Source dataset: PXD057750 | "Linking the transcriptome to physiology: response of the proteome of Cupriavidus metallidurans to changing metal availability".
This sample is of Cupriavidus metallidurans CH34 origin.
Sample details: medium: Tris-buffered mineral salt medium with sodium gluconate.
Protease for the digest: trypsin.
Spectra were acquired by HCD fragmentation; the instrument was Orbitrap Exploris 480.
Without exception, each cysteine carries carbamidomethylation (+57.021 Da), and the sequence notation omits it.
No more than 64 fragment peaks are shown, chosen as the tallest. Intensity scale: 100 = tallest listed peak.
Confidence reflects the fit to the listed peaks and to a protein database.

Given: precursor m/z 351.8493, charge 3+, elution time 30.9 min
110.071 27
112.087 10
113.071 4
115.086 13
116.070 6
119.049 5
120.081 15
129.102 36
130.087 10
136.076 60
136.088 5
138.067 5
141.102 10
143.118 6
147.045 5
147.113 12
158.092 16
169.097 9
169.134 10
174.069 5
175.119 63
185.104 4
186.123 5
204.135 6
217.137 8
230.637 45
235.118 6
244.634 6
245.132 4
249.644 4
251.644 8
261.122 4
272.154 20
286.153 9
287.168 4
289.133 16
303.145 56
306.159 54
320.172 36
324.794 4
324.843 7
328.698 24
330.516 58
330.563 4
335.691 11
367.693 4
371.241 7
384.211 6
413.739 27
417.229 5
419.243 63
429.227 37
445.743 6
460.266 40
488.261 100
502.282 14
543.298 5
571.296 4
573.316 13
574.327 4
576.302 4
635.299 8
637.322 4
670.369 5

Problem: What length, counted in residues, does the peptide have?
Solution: The peptide has 8 residues.

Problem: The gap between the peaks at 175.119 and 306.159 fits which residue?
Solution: Gap of 131.040 observed, consistent with residue mass 131.040 for methionine (M).

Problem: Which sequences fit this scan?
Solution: YRPAM(ox)LMR, firm

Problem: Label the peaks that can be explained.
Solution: y(1) 175.12, y(2) 306.16, y(3) 419.24, y(5) 637.32, y(6) 2+ 367.69, y(7) 2+ 445.74, b(2) 320.17, b(3) 417.23, b(4) 488.26, b(4) 2+ 244.63, b(5) 635.30, y(1)-NH3 158.09, y(2)-NH3 289.13, y(4)-CH4SO 502.28, y(5)-CH4SO 573.32, y(6)-CH4SO 670.37, y(6)-CH4SO 2+ 335.69, y(7)-CH4SO 2+ 413.74, b(2)-NH3 303.15, b(5)-CH4SO 571.30, a(4) 460.27, precursor-CH4SO 3+ 330.52, internal PA-CO 141.10, internal PA 169.10, internal LM-CO 217.14, internal LM 245.13, immonium R-NH3 112.09, immonium Y 136.08

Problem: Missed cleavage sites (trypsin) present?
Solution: None present.

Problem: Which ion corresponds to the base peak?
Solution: The peak at m/z 488.261 is b(4): the first 4 residues (YRPA), charge 1+.

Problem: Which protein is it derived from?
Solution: 3-hydroxybutyryl-CoA dehydrogenase (hbdA, Q1LRX8), residues 256 to 263.

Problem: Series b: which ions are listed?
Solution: b2, b3, b4 and b5.